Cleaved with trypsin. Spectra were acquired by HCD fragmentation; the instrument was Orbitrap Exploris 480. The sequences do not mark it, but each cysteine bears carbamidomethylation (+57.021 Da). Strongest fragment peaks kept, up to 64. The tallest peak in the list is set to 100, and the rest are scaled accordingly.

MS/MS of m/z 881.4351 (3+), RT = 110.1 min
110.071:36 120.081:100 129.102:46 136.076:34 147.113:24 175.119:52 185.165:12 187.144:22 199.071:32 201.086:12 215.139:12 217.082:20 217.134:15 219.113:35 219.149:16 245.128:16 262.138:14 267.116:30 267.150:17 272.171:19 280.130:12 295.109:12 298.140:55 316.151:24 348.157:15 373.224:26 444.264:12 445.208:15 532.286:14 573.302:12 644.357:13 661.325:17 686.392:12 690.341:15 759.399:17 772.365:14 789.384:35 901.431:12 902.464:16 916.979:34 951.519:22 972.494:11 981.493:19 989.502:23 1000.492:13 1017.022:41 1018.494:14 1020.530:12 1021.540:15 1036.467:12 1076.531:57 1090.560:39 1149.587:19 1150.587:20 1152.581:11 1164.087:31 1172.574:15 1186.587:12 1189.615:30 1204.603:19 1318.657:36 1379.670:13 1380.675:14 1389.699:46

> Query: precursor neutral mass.
The calculation (m/z − 1.00728) × 3 returns 2641.283 Da.

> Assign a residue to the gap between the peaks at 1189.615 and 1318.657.
The peaks are 129.042 apart, matching glutamate (E) with residue mass 129.043.

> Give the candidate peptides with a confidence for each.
{"ESVFFAEAPFKAEISSIQENKDR": "90%"}

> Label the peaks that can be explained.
{"Imm-F": 120.081, "y1": 175.119, "b2-H2O": 199.071, "internal AE": 201.086, "b2": 217.082, "internal PF-CO": 217.134, "internal FA": 219.113, "internal PF": 245.128, "b3-H2O": 298.140, "b3": 316.151, "internal FAE": 348.157, "internal PFK": 373.224, "b4-H2O": 445.208, "y4": 532.286, "internal PFKAE": 573.302, "y5": 661.325, "y13(2+)": 759.399, "y6-NH3": 772.365, "y6": 789.384, "y7": 902.464, "y16(2+)": 916.979, "y17-H2O(2+)": 972.494, "y17(2+)": 981.493, "y8": 989.502, "y18(2+)": 1017.022, "y9": 1076.531, "y19(2+)": 1090.560, "y20(2+)": 1164.087, "y10": 1189.615, "y11": 1318.657, "y12": 1389.699}